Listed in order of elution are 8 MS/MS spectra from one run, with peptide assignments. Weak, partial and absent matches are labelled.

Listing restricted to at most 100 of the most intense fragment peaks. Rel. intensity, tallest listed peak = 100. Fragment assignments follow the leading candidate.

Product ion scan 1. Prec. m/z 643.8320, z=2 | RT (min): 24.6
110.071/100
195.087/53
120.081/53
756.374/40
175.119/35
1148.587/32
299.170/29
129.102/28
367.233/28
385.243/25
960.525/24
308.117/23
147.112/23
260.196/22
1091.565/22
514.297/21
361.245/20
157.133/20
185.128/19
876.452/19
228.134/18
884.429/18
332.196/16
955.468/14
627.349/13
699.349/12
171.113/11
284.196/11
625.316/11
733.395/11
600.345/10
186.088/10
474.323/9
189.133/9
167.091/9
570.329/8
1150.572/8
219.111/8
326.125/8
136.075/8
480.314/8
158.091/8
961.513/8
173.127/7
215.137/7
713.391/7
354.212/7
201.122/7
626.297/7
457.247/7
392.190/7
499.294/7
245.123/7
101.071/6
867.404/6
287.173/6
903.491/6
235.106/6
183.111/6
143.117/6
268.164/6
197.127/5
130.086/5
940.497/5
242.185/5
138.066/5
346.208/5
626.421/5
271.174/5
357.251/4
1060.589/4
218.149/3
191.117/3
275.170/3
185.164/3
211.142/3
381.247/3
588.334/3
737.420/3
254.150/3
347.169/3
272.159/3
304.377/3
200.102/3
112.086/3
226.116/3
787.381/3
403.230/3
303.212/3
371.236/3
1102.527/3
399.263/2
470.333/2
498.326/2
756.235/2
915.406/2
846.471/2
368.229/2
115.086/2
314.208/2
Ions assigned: 175.119 [y1]; 371.236 [y3]; 499.294 [y5]; 570.329 [y6]; 733.395 [y7]; 846.471 [y8]; 903.491 [y9]; 960.525 [y10]; 1091.565 [y11]; 1148.587 [y12]; 195.087 [b2]; 326.125 [b3]; 915.406 [b10]; 158.091 [y1-NH3]; 354.212 [y3-NH3]; 308.117 [b3-H2O]; 167.091 [a2]; 200.102 [internal AGA]; 226.116 [internal GAP]; 228.134 [internal GGL]; 268.164 [internal APV]; 110.071 [imm. H]; 112.086 [imm. R-NH3]; 136.075 [imm. Y]
Rank 1: HGMGGLYAGAPVR as its M+1 isotope, confident
PTMs: none
Theoretical neutral mass: 1284.6397 Da
Share of listed intensity explained: 35%

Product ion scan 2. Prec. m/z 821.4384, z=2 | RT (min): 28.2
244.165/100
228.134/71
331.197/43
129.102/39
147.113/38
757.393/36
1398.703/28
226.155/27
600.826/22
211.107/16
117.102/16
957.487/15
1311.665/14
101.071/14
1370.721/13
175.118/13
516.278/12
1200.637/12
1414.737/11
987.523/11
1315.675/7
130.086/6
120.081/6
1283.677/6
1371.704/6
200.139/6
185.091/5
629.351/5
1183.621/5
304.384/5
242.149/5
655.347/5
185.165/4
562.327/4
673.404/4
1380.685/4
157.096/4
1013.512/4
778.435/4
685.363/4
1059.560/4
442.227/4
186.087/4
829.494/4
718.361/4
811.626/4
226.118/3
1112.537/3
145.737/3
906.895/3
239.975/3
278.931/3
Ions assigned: 147.113 [y1]; 244.165 [y2]; 331.197 [y3]; 516.278 [y5]; 629.351 [y6]; 987.523 [y9]; 1200.637 [y11]; 600.826 [y11^2]; 1315.675 [y12]; 1414.737 [y13]; 228.134 [b2]; 442.227 [b4]; 655.347 [b6]; 1013.512 [b9]; 1183.621 [b11]; 1311.665 [b12]; 1398.703 [b13]; 129.102 [y1-H2O]; 130.086 [y1-NH3]; 226.155 [y2-H2O]; 211.107 [b2-NH3]; 1380.685 [b13-H2O]; 200.139 [a2]; 1283.677 [a12]; 1370.721 [a13]; 157.096 [internal SP-CO]; 185.091 [internal SP]; 186.087 [internal GQ]; 101.071 [imm. Q]; 120.081 [imm. F]
Rank 1: VQVN[Deamidated]GRPFNIGQSPK, confident
PTMs: deamidation on N4
Theoretical neutral mass: 1640.8635 Da
Share of listed intensity explained: 78%

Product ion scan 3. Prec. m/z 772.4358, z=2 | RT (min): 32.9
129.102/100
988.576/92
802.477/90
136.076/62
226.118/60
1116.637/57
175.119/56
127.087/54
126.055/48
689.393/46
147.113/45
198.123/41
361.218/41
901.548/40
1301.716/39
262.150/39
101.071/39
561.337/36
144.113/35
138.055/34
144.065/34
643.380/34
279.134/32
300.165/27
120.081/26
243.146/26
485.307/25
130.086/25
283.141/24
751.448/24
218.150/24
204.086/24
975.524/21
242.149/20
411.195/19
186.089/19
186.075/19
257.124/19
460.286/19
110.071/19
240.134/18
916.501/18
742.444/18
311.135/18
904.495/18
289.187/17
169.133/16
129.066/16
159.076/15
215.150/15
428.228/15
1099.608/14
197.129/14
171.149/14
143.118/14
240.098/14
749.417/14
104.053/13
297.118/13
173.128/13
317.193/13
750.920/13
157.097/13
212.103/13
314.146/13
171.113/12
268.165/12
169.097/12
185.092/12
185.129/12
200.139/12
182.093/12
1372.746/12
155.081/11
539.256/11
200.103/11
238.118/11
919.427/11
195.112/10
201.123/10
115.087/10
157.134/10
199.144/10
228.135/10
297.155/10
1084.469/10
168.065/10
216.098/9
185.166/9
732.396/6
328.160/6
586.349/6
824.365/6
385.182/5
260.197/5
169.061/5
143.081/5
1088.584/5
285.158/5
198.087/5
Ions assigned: 175.119 [y1]; 262.150 [y2]; 361.218 [y3]; 460.286 [y4]; 561.337 [y5]; 689.393 [y6]; 802.477 [y7]; 901.548 [y8]; 988.576 [y9]; 1116.637 [y10]; 1301.716 [y12]; 1372.746 [y13]; 243.146 [b2]; 300.165 [b3]; 428.228 [b4]; 1099.608 [y10-NH3]; 226.118 [b2-NH3]; 283.141 [b3-NH3]; 411.195 [b4-NH3]; 539.256 [b5-NH3]; 144.113 [a1]; 215.150 [a2]; 257.124 [internal AGQ]; 314.146 [internal GQQ]; 385.182 [internal AGQQ]; 101.071 [imm. Q]
Rank 1: [Carbamyl]-KAGQQSVLQTVVSR, leaning or K[Carbamyl]AGQQSVLQTVVSR, doubtful
Localization is not certain.
Source protein: Sidoreflexin (PCOR1329_LOCUS58042, A0ABN9VII3)
Protein positions: 294-307

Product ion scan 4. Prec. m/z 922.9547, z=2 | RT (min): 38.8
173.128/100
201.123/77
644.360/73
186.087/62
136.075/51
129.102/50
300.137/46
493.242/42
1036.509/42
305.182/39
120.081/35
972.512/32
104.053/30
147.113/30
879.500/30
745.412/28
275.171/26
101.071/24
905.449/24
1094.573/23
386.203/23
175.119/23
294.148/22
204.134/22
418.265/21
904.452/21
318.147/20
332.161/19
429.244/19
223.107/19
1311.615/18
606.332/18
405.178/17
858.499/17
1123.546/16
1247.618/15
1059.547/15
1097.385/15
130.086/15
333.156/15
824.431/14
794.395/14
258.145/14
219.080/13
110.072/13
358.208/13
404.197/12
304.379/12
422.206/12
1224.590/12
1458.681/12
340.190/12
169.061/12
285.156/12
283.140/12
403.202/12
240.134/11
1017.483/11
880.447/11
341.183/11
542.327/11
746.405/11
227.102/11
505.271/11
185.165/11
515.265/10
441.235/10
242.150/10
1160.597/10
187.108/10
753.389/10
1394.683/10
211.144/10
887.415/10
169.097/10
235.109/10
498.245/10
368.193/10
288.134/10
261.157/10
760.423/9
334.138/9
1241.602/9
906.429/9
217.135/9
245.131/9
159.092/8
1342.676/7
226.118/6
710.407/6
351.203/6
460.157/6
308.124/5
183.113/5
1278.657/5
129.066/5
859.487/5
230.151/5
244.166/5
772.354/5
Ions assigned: 147.113 [y1]; 294.148 [y2]; 422.206 [y3]; 493.242 [y4]; 606.332 [y5]; 753.389 [y6]; 824.431 [y7]; 1036.509 [y9]; 1123.546 [y10]; 1224.590 [y11]; 1311.615 [y12]; 1458.681 [y13]; 201.123 [b2]; 258.145 [b3]; 386.203 [b4]; 129.102 [y1-H2O]; 130.086 [y1-NH3]; 404.197 [y3-H2O]; 405.178 [y3-NH3]; 429.244 [y4-CH4SO]; 542.327 [y5-CH4SO]; 972.512 [y9-CH4SO]; 1059.547 [y10-CH4SO]; 1160.597 [y11-CH4SO]; 1247.618 [y12-CH4SO]; 1394.683 [y13-CH4SO]; 183.113 [b2-H2O]; 240.134 [b3-H2O]; 368.193 [b4-H2O]; 515.265 [b5-H2O]; 887.415 [b9-H2O]; 173.128 [a2]; 230.151 [a3]; 358.208 [a4]; 285.156 [internal VGQ]; 333.156 [internal GQF]; 334.138 [internal DAF]; 101.071 [imm. Q]; 104.053 [imm. M]; 120.081 [imm. F]
Rank 1: TVGQFSTSPDAFLAQM[Oxidation]K as its M+1 isotope, confident
PTMs: oxidation on M16
Theoretical neutral mass: 1842.8822 Da
Share of listed intensity explained: 47%
Source protein: Protein translocase subunit SecA (PCOR1329_LOCUS881, A0ABN9P939)
Protein positions: 1231-1247

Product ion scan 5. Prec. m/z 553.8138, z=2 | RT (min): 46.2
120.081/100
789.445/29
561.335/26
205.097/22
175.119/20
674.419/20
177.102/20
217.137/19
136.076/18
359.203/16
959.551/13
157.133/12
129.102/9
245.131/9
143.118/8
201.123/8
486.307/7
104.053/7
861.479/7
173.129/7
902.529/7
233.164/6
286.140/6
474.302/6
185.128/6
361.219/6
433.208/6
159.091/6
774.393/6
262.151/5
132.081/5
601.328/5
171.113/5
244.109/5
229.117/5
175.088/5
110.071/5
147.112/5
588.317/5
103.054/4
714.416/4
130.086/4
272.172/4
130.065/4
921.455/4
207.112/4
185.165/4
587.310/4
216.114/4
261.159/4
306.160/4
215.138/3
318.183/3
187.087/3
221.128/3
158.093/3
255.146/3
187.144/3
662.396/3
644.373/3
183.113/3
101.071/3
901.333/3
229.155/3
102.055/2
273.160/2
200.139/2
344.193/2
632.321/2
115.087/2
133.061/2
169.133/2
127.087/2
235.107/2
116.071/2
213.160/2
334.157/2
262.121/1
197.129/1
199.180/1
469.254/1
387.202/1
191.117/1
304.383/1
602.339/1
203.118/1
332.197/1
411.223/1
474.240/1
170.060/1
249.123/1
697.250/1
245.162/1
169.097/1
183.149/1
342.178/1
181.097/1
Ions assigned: -
Rank 1: unknown

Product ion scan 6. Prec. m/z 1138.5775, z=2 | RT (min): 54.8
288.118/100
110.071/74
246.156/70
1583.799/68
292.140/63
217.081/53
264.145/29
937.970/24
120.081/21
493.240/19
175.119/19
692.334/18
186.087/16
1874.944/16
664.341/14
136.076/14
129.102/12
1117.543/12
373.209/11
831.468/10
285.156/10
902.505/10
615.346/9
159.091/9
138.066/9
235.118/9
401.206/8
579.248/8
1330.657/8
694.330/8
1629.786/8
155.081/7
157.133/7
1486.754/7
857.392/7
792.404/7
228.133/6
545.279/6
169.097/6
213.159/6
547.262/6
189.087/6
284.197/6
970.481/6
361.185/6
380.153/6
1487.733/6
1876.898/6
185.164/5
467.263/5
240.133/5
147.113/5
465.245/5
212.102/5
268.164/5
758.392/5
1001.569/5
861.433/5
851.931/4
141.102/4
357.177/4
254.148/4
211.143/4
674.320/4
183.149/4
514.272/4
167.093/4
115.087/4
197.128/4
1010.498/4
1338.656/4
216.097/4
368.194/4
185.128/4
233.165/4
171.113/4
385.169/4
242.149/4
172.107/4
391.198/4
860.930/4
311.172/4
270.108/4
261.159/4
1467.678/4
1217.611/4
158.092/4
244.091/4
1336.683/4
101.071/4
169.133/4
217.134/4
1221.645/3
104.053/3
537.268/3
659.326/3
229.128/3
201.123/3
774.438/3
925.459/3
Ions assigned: 175.119 [y1]; 246.156 [y2]; 361.185 [y3]; 547.262 [y4]; 694.330 [y5]; 857.392 [y6]; 970.481 [y7]; 1117.543 [y8]; 1330.657 [y10]; 1486.754 [y12]; 1583.799 [y13]; 792.404 [y13^2]; 860.930 [y14^2]; 1874.944 [y16]; 937.970 [y16^2]; 217.081 [b2]; 288.118 [b3]; 401.206 [b4]; 692.334 [b7]; 158.092 [y1-NH3]; 229.128 [y2-NH3]; 851.931 [y14-H2O^2]; 270.108 [b3-H2O]; 537.268 [b6-H2O]; 674.320 [b7-H2O]; 189.087 [a2]; 373.209 [a4]; 664.341 [a7]; 155.081 [internal PG]; 157.133 [internal AI-CO]; 183.149 [internal IP-CO]; 185.128 [internal AI]; 211.143 [internal IP]; 233.165 [internal FL-CO]; 235.118 [internal HP]; 254.148 [internal PGV]; 261.159 [internal FL]; 268.164 [internal IPG]; 292.140 [internal PGH]; 368.194 [internal PGVN]; 467.263 [internal PGVNV]; 545.279 [internal PGHPGV]; 110.071 [imm. H]; 120.081 [imm. F]; 136.076 [imm. Y]; 159.091 [imm. W]; 861.433 [y14^2 isotope]
Rank 1: SEAIPGHPGVNVFLYFWDAR as its M+1 isotope, confident
PTMs: none
Theoretical neutral mass: 2274.1222 Da
Share of listed intensity explained: 70%
Source protein: Uncharacterized protein (PCOR1329_LOCUS74519, A0ABN9XD92)
Protein positions: 93-112

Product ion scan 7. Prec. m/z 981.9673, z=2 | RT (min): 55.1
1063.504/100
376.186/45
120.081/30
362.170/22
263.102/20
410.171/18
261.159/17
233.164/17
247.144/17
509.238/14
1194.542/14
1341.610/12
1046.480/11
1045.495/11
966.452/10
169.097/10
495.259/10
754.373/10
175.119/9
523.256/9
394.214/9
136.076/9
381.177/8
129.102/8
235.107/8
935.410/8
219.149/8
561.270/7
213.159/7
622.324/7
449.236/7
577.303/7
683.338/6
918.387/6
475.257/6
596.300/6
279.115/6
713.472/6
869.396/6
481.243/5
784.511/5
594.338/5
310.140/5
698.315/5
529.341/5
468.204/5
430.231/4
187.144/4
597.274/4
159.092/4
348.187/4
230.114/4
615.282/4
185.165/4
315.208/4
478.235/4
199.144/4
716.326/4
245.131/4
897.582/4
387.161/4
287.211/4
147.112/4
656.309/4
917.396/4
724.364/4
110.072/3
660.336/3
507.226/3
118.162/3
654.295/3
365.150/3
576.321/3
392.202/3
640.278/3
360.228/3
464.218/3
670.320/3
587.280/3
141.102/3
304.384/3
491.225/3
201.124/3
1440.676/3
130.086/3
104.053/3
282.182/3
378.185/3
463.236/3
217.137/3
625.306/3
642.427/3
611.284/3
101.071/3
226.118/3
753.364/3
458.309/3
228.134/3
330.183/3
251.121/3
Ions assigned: -
Rank 1: no reliable match

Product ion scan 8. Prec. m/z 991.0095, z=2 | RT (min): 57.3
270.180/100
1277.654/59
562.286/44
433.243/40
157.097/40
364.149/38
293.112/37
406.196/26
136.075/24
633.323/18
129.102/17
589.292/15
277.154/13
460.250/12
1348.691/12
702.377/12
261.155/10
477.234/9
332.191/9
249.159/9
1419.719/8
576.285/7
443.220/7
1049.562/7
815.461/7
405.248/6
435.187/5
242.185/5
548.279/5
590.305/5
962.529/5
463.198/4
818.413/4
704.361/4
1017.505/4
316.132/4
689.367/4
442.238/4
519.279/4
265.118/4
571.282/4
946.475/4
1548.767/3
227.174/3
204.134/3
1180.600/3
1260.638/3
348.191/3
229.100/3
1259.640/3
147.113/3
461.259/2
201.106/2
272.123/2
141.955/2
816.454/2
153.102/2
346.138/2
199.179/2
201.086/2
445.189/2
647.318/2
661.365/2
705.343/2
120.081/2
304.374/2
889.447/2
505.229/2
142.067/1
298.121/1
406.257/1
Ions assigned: 147.113 [y1]; 204.134 [y2]; 261.155 [y3]; 332.191 [y4]; 460.250 [y5]; 589.292 [y6]; 702.377 [y7]; 815.461 [y8]; 962.529 [y9]; 1049.562 [y10]; 1180.600 [y11]; 1277.654 [y12]; 1348.691 [y13]; 1419.719 [y14]; 1548.767 [y15]; 157.097 [b1]; 270.180 [b2]; 433.243 [b3]; 562.286 [b4]; 633.323 [b5]; 704.361 [b6]; 443.220 [y5-NH3]; 571.282 [y6-H2O]; 1259.640 [y12-H2O]; 1260.638 [y12-NH3]; 129.102 [a1]; 242.185 [a2]; 405.248 [a3]; 199.179 [internal LL-CO]; 201.086 [internal EA]; 201.106 [internal PM-CO]; 227.174 [internal LL]; 229.100 [internal PM]; 249.159 [internal LY-CO]; 265.118 [internal YE-CO]; 272.123 [internal EAA]; 277.154 [internal LY]; 293.112 [internal YE]; 298.121 [internal PMS-H2O]; 316.132 [internal PMS]; 346.138 [internal YEA-H2O]; 348.191 [internal SFL]; 364.149 [internal YEA]; 406.196 [internal LYE]; 435.187 [internal YEAA]; 463.198 [internal PMSF]; 477.234 [internal LYEA]; 576.285 [internal PMSFL]; 689.367 [internal PMSFLL]; 120.081 [imm. F]; 136.075 [imm. Y]
Rank 1: [Carbamyl]-LLYEAAPMSFLLEQAGGK, fairly confident
PTMs: carbamylation on the N-terminus
Theoretical neutral mass: 1980.0026 Da
Share of listed intensity explained: 93%
Source protein: D-fructose-1,6-bisphosphate 1-phosphohydrolase (PCOR1329_LOCUS15408, A0ABN9QVU0)
Protein positions: 56-73

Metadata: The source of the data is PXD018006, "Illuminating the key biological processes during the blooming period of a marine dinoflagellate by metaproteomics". Source organism: Prorocentrum donghaiense. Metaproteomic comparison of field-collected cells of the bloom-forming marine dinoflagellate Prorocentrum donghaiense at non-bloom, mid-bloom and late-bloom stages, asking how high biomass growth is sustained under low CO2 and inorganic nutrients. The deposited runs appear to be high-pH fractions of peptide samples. Trypsin digestion, Strata-X C18 desalting, high-pH reversed-phase fractionation into 10 fractions, each analysed twice by nano-LC-MS/MS on a Q Exactive HF, data-dependent top-30 acquisition, label-free. Experimental condition: material: cells (field phytoplankton); setting: coastal sea, dinoflagellate bloom area; extract: tryptic peptides, high-pH reversed-phase fraction. Proteolysis was carried out with trypsin. Instrument: Q Exactive HF, HCD.